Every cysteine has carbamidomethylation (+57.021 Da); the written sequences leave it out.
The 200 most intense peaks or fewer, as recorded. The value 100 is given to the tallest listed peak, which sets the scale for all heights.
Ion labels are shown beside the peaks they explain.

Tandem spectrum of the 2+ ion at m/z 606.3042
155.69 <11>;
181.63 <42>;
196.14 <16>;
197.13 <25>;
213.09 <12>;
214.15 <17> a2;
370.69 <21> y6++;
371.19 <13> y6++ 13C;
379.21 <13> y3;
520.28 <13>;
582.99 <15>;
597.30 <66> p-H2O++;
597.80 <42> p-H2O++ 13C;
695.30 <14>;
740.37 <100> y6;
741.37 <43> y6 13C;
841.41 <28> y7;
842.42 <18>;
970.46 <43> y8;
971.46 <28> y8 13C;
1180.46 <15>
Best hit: QLETPTYGFR (confidence 85%); other (confidence 15%)
Modified residues: none
Monoisotopic mass: 1210.5982 Da
Error: -3.6 ppm
Protein: Uncharacterized protein YMR295C (YMR295C, Q03559)
Protein's organism: Saccharomyces cerevisiae
Measured neutral mass: 1210.594 Da
Specificity: one end was not made by the enzyme

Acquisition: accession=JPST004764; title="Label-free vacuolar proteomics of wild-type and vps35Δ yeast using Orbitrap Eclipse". The sample originates from Saccharomyces cerevisiae. The sample: strain: BY4741; material: isolated vacuoles; genotype: wild type; time: stationary phase. The protease used was trypsin. Mass spectrometer Orbitrap Eclipse, fragmentation HCD.